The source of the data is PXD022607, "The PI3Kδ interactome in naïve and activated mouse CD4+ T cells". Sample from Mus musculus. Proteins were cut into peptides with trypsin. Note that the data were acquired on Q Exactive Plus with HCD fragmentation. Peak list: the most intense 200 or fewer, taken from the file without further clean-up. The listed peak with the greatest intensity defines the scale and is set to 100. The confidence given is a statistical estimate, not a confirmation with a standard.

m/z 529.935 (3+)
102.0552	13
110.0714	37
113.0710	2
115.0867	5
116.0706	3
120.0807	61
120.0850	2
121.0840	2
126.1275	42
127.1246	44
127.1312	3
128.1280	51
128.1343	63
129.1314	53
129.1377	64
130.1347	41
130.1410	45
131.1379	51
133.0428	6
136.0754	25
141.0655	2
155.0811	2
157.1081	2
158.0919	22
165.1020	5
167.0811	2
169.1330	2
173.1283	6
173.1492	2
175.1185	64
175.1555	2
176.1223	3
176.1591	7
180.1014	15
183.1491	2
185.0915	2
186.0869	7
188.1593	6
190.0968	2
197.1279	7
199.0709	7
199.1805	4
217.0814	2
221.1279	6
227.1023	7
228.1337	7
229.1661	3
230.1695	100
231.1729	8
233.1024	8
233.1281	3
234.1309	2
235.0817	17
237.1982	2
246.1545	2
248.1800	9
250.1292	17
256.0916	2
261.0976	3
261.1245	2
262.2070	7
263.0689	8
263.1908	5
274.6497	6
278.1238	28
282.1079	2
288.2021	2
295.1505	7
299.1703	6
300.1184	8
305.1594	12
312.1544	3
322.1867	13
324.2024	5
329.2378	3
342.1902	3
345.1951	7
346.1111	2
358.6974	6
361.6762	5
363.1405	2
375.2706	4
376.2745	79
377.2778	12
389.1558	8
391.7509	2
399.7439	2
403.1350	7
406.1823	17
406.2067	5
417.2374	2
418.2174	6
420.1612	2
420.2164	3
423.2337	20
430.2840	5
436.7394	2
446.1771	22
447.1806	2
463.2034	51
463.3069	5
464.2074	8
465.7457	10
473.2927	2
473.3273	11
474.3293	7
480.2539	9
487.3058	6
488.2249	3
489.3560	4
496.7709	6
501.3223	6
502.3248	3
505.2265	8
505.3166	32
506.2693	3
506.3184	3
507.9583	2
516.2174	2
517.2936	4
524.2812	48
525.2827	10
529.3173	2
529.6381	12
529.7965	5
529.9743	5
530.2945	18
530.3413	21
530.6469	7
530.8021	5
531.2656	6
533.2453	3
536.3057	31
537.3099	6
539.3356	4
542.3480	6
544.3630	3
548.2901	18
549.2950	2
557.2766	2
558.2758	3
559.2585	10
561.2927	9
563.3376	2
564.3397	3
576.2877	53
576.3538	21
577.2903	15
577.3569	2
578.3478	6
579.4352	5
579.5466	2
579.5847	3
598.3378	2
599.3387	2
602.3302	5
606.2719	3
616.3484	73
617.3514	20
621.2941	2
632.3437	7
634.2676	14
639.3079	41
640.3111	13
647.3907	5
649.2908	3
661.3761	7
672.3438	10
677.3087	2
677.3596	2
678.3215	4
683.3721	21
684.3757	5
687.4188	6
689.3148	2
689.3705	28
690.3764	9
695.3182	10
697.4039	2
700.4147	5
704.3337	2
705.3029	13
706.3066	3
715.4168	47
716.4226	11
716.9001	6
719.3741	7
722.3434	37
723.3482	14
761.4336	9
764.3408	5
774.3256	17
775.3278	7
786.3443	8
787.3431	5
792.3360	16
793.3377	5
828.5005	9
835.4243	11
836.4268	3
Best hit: (tmt)-DC(cam)EASIFC(cam)K(tmt)
Chance of being right: 0.99
Other candidates: n/a
Mods: a TMT 6/10/11-plex tag on the N-terminus, carbamidomethylation on C2, carbamidomethylation on C8 and a TMT 6/10/11-plex tag on K9; Chemical formula: C62[13C]8H112N14[15N]2O21S2; Matched intensity: 38%; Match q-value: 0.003; From protein: E3 ubiquitin-protein ligase RNF213 (Rnf213, E9Q555); Location: 2189-2197; Protein's organism: Mus musculus; Observed mass: 1586.783 Da
Ion assignments:
102.0552	imm(E)
120.0807	imm(F)
121.0840	imm(F) isotope
126.1275	reporter ion
127.1246	reporter ion
127.1312	reporter ion
128.1280	reporter ion
128.1343	reporter ion
129.1314	reporter ion
129.1377	reporter ion
130.1347	reporter ion
130.1410	reporter ion
131.1379	reporter ion
133.0428	imm(C(cam))
230.1695	intact tag
231.1729	intact tag isotope
342.1902	y_3++
345.1951	b_1
376.2745	y_1
377.2778	y_1 isotope
505.2265	b_2
536.3057	y_2
537.3099	y_2 isotope
606.2719	a_3
634.2676	b_3
677.3087	a_4
683.3721	y_3
684.3757	y_3 isotope
705.3029	b_4
706.3066	b_4 isotope
764.3408	a_5
774.3256	b_5-H2O
775.3278	b_5-H2O isotope
792.3360	b_5
793.3377	b_5 isotope